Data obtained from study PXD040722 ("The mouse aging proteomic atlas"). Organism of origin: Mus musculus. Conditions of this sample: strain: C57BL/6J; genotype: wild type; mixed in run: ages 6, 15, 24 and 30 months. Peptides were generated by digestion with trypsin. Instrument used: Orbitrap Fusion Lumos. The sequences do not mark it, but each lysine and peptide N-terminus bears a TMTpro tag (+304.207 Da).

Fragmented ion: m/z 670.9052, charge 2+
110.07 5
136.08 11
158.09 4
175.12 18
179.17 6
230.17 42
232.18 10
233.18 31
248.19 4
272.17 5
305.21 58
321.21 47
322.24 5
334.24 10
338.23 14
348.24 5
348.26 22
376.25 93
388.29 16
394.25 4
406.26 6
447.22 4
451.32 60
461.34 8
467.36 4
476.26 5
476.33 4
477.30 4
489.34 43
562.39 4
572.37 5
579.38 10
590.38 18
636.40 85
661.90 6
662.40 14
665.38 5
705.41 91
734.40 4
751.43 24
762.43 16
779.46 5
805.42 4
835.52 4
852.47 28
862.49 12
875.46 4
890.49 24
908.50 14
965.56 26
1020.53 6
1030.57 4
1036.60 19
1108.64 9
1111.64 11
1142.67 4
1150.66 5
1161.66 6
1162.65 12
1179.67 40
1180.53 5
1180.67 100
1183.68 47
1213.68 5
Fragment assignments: 451.32 (y1 +K) | 579.38 (y2 +Q) | 636.40 (y3 +G) | 751.43 (y4 +D) | 852.47 (y5 +T) | 965.56 (y6 +L) | 376.25 (b1 +A) | 489.34 (b2 +L) | 590.38 (b3 +T) | 705.41 (b4 +D) | 762.43 (b5 +G) | 890.49 (b6 +Q) | 734.40 (y4-NH3) | 572.37 (b3-H2O) | 348.26 (a1) | 461.34 (a2) | 562.39 (a3) | 862.49 (a6) | 661.90 (precursor-H2O++) | 662.40 (precursor-NH3++) | 305.21 (cleaved tag)
Proposed peptide: ALTDGQK
Probability correct: 0.99
Mods: only the fixed ones
Elemental formula: C46[13C]14H103N11[15N]4O18
Calculated mass: 1339.7957 Da
Precursor error: +0.1 ppm
Intensity explained: 53%
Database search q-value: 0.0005
Protein match: Guanylate-binding protein 7 (Gbp7, Q91Z40)
Position in protein: 480-486
Protein's organism: Mus musculus